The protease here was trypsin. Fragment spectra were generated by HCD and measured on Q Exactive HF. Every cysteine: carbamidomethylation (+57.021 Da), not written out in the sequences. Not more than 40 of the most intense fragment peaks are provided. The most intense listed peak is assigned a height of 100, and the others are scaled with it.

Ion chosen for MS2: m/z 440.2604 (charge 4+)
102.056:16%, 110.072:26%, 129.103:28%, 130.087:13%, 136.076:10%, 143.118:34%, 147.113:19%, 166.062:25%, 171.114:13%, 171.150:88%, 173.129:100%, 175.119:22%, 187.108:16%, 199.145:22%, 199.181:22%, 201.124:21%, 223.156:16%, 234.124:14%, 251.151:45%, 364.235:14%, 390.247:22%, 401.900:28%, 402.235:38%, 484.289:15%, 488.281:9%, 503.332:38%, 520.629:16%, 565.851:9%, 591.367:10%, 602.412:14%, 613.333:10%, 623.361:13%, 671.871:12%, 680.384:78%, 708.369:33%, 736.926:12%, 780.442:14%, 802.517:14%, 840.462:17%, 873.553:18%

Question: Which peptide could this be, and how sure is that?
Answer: VVSINDEKASLVLSKR
Probability: 99%

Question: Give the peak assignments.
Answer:
- immonium E, 102.06
- a2, 171.15
- y1, 175.12
- b2, 199.15
- y3, 390.25
- y4, 503.33
- y14(3+), 520.63
- y10(2+), 565.85
- y11(2+), 623.36
- y12-17(2+), 671.87
- y12(2+), 680.38
- y13(2+), 736.93
- y14(2+), 780.44
- y7, 802.52
- y8, 873.55

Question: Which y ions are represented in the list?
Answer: y1, y3, y4, y7, y8, y10, y11, y12, y13 and y14.

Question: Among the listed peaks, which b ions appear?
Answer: b2.

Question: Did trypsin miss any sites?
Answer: Number missed: 2, directly after K8 and K15.